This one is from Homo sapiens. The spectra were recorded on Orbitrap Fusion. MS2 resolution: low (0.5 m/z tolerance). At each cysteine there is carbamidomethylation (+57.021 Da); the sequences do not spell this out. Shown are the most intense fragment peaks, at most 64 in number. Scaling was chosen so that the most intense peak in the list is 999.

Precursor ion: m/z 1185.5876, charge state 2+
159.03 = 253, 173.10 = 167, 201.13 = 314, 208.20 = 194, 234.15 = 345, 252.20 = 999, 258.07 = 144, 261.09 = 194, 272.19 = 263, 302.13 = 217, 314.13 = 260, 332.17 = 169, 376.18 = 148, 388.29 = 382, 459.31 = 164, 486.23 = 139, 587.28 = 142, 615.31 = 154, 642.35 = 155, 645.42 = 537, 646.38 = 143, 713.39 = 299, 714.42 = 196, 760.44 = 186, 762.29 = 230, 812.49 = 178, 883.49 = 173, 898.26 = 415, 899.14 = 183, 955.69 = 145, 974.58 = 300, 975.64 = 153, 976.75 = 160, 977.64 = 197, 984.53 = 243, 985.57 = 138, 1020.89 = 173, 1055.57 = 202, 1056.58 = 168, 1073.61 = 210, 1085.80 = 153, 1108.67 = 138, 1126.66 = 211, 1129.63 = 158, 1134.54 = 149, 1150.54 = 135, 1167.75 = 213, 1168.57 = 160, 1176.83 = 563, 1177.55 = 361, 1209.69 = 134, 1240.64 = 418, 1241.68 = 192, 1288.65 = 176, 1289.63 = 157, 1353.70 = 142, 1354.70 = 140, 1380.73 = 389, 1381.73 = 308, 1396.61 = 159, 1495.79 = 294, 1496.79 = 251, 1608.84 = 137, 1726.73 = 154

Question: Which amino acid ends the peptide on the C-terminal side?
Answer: K, that is, lysine.

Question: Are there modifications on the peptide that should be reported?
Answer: Yes. To be listed: a heavy SILAC label on K12, a heavy SILAC label on K19 and a heavy SILAC label on K21.

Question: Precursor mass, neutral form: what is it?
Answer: M = (m/z − 1.00728) × 2 = 2369.161 Da.

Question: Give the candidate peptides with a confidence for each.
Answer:
#1 EAMEDGEIDGNK(+8)VTLDWAK(+8)PK(+8) | secure, 99%

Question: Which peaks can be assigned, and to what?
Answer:
159.03 W immonium
173.10 a2
201.13 b2
234.15 y2-H2O
252.20 y2
314.13 b3-H2O
332.17 b3
388.29 y3
459.31 y4
615.31 b6-H2O
645.42 y5
646.38 y5 M+1
760.44 y6
762.29 b7
898.26 y16²⁺
955.69 y17²⁺
974.58 y8
975.64 y8 M+1
1055.57 y9-H2O
1073.61 y9
1085.80 y19²⁺
1108.67 b20²⁺
1176.83 precursor-H2O²⁺
1177.55 precursor-NH3²⁺
1209.69 y10
1380.73 y12
1381.73 y12 M+1
1396.61 b13
1495.79 y13
1496.79 y13 M+1
1608.84 y14